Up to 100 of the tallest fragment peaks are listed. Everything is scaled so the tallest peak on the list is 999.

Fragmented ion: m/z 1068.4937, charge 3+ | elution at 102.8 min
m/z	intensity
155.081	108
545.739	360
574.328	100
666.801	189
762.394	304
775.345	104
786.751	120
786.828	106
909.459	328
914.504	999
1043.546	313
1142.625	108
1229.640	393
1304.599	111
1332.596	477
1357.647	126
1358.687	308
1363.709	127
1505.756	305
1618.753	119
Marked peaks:
y_5: 574.328
y_7 +GM: 762.394
y_8 +F: 909.459
y_12: 1357.647
y_14 +TC(cam): 1618.753
b_7: 775.345
b_9++ +WE: 545.739
b_11 +LE: 1332.596
b_11++: 666.801
a_11: 1304.599
int PG: 155.081
Putative IDs:
* DRPPGHDWELEPGVTC(cam)GDYLFGMLQGTR (good, 90%)
PTMs: carbamidomethylation on C16; Elemental formula: C140H207N39O44S2; Calculated mass: 3202.4601 Da; Mass error: -0.2 ppm; Matched intensity: 46%; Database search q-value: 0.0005; Protein: Glucose-6-phosphate isomerase (KK1_009291, A0A151TSL9); Residues: 441-468; Observed mass: 3202.459 Da; Order taken from the database: D1-D7, W8-E9, L10-E11, P12-V14, T15-C16, G17-L20, G22-M23, L24-R28

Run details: The biological source of the sample is Cajanus cajan. Sample details: material: leaf. The sample was digested using trypsin. Tandem mass spectra were obtained on Q Exactive HF.